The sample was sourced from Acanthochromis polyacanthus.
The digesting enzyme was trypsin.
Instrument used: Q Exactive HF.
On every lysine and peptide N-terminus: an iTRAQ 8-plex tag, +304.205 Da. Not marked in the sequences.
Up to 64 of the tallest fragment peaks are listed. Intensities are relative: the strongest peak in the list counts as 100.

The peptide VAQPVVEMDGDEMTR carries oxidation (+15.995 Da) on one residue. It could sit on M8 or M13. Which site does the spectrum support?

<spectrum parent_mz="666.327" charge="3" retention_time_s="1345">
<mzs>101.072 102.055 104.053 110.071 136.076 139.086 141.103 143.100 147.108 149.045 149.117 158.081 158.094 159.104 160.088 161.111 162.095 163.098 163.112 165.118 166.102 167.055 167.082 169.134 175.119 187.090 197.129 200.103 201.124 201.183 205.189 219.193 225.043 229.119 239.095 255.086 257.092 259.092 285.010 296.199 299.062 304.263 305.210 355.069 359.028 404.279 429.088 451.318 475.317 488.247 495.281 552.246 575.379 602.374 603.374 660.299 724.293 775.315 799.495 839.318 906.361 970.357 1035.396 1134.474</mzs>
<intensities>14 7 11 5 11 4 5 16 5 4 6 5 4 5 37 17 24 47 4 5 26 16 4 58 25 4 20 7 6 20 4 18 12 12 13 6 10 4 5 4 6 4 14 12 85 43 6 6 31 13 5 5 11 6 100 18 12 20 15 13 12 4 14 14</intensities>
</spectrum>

The site of modification is M13; the peptide is VAQPVVEMDGDEM[+15.9949]TR. Ion evidence (y4+ at 552.246, y6+ at 724.293 and y7+ at 839.318) fits M13, not M8.

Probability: 0.99
Ion assignments: 101.07: imm. Q | 102.06: imm. E | 104.05: imm. M | 158.09: y1-NH3+ | 175.12: y1+ | 296.20: int PVV | 305.21: tag ion | 404.28: b1+ | 475.32: b2+ | 488.25: y4-CH4SO+ | 552.25: y4+ | 575.38: a3+ | 603.37: b3+ | 724.29: y6+ | 775.32: y7-CH4SO+ | 799.50: b5+ | 839.32: y7+ | 906.36: y8-CH4SO+ | 970.36: y8+ | 1035.40: y9-CH4SO+ | 1134.47: y10-CH4SO+